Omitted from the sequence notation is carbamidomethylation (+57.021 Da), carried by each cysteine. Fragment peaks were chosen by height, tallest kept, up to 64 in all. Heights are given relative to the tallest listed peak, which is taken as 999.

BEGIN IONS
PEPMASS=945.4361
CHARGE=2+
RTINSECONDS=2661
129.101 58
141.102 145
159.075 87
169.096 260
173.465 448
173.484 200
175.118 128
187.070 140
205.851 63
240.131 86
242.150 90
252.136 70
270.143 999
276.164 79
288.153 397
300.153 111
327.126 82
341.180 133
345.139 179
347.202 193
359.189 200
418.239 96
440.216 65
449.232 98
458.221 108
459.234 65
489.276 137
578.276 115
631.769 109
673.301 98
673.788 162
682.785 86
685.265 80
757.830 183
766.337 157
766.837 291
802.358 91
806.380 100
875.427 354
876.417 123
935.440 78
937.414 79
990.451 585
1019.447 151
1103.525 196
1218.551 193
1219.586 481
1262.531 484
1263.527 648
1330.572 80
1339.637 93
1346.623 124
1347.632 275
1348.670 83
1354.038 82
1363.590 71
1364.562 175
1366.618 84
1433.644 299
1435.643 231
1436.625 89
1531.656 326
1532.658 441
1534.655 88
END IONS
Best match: SSIAPATPDDEEVETSNK
Confidence: strong, 90%
PTMs: none | Formula: C77H124N20O35 | Calculated mass: 1888.8538 Da | Precursor error: +2.0 ppm | Cleavages seen: 8 of 17 | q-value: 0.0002 | Measured neutral mass: 1888.858 Da | Order not shown by the fragments: S1-I3, P5-A6, P8-D10, E12-V13, T15-K18
What each peak is:
449.232	y4
578.276	y5
806.380	y7
935.440	y8
1262.531	y11
631.769	y11²⁺
1363.590	y12
1531.656	y14
766.337	y14²⁺
288.153	b3
359.189	b4
129.101	y1-H2O
673.788	y12-NH3²⁺
757.830	y14-NH3²⁺
270.143	b3-H2O
341.180	b4-H2O
937.414	b10-H2O
240.131	internal-APA
685.265	internal-PDDEEV
1263.527	y11 isotope
1532.658	y14 isotope

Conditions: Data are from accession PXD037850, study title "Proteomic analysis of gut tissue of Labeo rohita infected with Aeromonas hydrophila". The sample material stems from Labeo rohita. Recorded for this sample: material: intestine tissue; treatment: vehicle (PBS injection); time: 48 hours post infection. Digestion protease: trypsin. Acquired on Orbitrap Fusion with HCD.